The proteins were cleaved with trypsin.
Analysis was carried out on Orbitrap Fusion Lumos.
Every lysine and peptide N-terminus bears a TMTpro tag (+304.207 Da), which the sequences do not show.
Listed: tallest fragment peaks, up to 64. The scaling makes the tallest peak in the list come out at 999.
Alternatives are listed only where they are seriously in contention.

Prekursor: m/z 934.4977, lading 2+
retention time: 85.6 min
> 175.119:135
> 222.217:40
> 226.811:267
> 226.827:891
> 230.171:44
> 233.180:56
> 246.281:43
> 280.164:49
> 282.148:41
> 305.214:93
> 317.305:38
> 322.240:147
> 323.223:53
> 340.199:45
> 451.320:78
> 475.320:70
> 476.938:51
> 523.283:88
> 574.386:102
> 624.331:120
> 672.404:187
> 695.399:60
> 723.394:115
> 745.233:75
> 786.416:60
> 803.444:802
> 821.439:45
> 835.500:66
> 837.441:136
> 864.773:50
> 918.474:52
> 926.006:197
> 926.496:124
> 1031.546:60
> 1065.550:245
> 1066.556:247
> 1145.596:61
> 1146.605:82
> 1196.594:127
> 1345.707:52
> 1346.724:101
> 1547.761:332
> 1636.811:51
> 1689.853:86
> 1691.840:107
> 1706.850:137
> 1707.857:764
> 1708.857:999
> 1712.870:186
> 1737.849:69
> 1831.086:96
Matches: {"W[Dioxidation]TVNLDMPSLSLR": "fairly high, 90%"}
Modified residues: dioxidation on W1
Elemental formula: C76[13C]7H135N19[15N]2O25S
Monoisotopic mass: 1866.9834 Da
Error: -1.4 ppm
Matched intensity: 33%
Cleavages seen: 8 of 12
Stretches of unproven order: P8-L12
Fragment matches: y1+ 175.119; whole tag 305.214; b1+ 523.283; b2+ 624.331; y6+ 672.404; a3+ 695.399; b3+ 723.394; y7-NH3+ 786.416; y7+ 803.444; b4+ 837.441; y8+ 918.474; y9+ 1031.546; b6+ 1065.550; b6+ M+1 1066.556; y10+ 1145.596; y10+ M+1 1146.605; b7+ 1196.594; y12+ 1345.707